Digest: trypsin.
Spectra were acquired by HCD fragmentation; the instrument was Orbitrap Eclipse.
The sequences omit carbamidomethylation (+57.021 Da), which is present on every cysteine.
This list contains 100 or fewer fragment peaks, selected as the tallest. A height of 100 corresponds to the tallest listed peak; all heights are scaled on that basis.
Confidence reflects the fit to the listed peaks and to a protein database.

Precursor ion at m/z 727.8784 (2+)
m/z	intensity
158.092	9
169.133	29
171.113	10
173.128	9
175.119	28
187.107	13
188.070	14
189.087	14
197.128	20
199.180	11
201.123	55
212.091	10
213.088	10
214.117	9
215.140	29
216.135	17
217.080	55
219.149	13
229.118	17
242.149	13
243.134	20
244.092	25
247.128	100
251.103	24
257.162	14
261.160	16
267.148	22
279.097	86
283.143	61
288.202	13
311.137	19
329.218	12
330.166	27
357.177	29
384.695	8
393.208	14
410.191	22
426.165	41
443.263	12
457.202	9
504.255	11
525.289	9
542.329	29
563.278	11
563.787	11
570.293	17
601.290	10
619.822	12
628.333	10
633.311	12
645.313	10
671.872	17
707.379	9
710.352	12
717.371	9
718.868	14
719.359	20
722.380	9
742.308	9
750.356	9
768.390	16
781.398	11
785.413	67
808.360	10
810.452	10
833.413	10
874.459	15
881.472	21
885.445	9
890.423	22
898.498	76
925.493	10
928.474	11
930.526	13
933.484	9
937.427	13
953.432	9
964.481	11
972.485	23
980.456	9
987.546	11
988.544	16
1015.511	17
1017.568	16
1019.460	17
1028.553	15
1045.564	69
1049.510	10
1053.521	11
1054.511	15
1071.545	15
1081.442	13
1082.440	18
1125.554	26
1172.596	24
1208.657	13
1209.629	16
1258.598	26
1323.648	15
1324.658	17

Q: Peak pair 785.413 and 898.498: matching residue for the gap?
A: Gap of 113.085 observed, consistent with residue mass 113.084 for leucine or isoleucine (L/I).

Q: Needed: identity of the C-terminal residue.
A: Leucine or isoleucine, symbol L/I.

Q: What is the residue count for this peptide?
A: Its length is 12 residues.

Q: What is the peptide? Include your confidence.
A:
- SKINVNEIFYDL: 0.99

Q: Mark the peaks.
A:
mz,ion
216.135,b2
229.118,y2-H2O
247.128,y2
329.218,b3
357.177,internal NEI
384.695,b7-NH3++
393.208,b7++
410.191,y3
426.165,internal FYD
443.263,b4
457.202,internal NVNE
542.329,b5
718.868,precursor-H2O++
719.359,precursor-NH3++
768.390,b7-NH3
785.413,b7
881.472,b8-NH3
898.498,b8
1017.568,a9
1028.553,b9-NH3
1045.564,b9
1323.648,b11
1324.658,b11 isotope